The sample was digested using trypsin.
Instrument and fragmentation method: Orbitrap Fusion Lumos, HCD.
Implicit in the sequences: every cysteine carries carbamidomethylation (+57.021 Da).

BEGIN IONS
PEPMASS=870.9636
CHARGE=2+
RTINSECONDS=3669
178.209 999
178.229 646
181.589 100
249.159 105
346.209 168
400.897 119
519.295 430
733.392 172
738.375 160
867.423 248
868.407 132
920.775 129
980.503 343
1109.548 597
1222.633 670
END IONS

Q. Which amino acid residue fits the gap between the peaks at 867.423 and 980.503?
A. Difference 113.080, in line with leucine or isoleucine (L/I) (residue mass 113.084).

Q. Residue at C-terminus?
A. It is lysine (K).

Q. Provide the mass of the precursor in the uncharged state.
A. Neutral mass: 1739.913 Da; formula: (m/z − 1.00728) × 2.

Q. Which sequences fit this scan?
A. LYK[GG]LELEQTYQAK
Conf.: almost certain

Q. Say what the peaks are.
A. 346.209 is y3 | 738.375 is y6 | 867.423 is y7 | 980.503 is y8 | 1109.548 is y9 | 1222.633 is y10 | 519.295 is b3 | 249.159 is a2